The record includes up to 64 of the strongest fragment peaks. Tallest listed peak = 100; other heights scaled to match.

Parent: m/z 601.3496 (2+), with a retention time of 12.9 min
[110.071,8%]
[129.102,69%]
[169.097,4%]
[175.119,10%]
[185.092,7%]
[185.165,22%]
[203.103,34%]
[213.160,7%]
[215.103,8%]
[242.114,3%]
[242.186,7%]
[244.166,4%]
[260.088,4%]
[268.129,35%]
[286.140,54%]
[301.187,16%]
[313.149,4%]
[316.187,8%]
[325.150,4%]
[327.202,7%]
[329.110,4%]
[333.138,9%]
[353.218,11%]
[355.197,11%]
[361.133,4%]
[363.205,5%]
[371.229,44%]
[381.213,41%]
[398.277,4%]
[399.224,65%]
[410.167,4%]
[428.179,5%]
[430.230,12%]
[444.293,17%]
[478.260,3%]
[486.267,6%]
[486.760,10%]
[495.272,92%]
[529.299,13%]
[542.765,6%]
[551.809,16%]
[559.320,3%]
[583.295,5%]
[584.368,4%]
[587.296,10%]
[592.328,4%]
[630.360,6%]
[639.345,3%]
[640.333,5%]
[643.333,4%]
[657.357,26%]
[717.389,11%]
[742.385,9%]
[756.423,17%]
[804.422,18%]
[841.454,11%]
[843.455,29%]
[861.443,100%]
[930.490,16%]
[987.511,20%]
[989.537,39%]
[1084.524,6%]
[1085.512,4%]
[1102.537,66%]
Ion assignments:
  175.119 y1
  185.165 a2
  213.160 b2
  361.133 int. SSAD
  398.277 b4
  444.293 y4
  486.267 y10-18(2+)
  486.760 y10-17(2+)
  495.272 y10(2+)
  551.809 y11(2+)
  559.320 y5
  630.360 y6
  717.389 y7
  804.422 y8
  861.443 y9
  989.537 y10
Candidate: VLKGSSADGVLR, probability 99%
Molecular formula: C51H92N16O17 | Theoretical neutral mass: 1200.6826 Da | Bonds covered: 9 of 11 | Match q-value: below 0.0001 | Source protein: 2-alkenal reductase (Amuc_0669, B2UPX1) | Position in protein: 286-297 | Species: Akkermansia muciniphila | Measured neutral mass: 1200.685 Da | Order taken from the database: G9-L11

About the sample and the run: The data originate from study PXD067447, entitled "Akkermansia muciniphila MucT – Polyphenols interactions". Organism: Akkermansia muciniphila ATCC BAA-835. Conditions of this sample: strain: MucT (ATCC BAA-835); material: cells; medium: basal medium; treatment: vehicle control; time: 21 h. Protein digestion was performed with trypsin. The fragmentation method was HCD, and the measurements were made on Orbitrap Exploris 480.